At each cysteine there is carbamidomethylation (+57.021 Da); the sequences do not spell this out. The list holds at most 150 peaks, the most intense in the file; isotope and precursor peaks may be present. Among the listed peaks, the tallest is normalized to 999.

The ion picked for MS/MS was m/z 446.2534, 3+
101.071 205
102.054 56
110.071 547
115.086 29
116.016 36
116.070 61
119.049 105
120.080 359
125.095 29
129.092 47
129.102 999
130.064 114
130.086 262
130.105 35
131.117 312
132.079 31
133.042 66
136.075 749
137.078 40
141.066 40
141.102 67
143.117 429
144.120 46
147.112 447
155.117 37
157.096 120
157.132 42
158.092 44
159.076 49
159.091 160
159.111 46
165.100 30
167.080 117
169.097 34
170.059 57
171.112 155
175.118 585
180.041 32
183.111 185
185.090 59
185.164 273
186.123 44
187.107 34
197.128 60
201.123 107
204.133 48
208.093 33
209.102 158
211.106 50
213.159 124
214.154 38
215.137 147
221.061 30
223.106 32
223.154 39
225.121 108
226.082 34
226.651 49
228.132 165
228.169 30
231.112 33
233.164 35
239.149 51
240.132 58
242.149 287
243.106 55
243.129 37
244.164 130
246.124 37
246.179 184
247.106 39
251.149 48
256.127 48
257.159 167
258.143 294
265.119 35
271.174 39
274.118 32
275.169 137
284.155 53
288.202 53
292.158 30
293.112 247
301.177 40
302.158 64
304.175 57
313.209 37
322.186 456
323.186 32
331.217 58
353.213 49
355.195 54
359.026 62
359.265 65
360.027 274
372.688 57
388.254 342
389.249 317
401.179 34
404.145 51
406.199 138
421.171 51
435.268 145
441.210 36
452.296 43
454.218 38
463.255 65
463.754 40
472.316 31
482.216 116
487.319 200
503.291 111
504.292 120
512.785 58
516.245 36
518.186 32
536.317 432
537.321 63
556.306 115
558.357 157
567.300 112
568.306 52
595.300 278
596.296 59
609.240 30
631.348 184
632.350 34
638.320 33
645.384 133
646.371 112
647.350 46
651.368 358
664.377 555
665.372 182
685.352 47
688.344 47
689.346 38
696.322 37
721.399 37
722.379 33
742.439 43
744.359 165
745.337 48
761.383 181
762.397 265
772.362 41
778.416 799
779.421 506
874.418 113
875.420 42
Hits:
1. LAHLCPSAVLQK | near certain
Modified residues: only the fixed ones
Chemical formula: C59H101N17O16S
Matched intensity: 30%
Precursor neutral mass: 1335.738 Da
Stretches of unproven order: L1-H3
Peak labels: 101.071 imm. Q, 110.071 imm. H, 129.102 y1-18, 130.086 y1-17, 130.105 y1-18 13C, 133.042 imm. C(cam), 147.112 y1, 157.132 a2, 244.164 y4^2+, 256.127 int PSA, 257.159 y2-18, 258.143 y2-17, 271.174 y5-17^2+, 275.169 y2, 304.175 b3-18, 322.186 b3, 323.186 b3 13C, 355.195 int PSAV, 388.254 y3, 435.268 b4, 482.216 int AHLC, 487.319 y4, 558.357 y5, 567.300 a5, 568.306 a5 13C, 595.300 b5, 645.384 y6, 742.439 y7, 761.383 b7-18

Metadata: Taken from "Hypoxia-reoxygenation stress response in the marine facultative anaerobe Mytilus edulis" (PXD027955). The sample under study is from Mytilus edulis. The study tests how isolated mitochondria of the blue mussel respond to acute hypoxia-reoxygenation stress (10 min anoxia then 15 min reoxygenation) compared with normoxic controls. Enriched mitochondrial phosphoproteins were analysed by label-free LC-MS/MS in five biological replicates per condition. Recorded for this sample: material: digestive gland mitochondria; extract: phosphoprotein enrichment; treatment: normoxic control. The protein sample was treated with trypsin for digestion. Run on Q Exactive.